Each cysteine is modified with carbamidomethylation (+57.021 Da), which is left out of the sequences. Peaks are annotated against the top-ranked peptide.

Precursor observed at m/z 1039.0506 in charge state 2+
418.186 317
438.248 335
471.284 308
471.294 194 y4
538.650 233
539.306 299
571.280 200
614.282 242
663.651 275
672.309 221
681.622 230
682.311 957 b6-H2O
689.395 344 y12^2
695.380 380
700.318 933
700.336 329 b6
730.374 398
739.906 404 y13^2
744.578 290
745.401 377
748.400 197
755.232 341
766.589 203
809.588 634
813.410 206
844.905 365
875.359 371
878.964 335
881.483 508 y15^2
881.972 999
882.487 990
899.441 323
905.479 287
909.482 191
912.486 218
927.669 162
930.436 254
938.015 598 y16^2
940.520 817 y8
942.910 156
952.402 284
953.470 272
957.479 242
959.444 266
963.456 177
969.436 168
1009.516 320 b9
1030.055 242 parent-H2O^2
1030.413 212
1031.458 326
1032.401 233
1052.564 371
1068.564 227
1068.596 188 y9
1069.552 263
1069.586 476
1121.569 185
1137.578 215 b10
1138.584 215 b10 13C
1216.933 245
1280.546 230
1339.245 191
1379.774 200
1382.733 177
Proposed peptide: N[Deamidated]SIPWTPLVQPVCLPNIK
How sure: 0.65
Competing matches: none close
Observed mass: 2076.087 Da

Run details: The sample: organism: Macaca fascicularis; material: sperm. Proteolysis was carried out with trypsin. The instrument in this experiment was timsTOF Pro.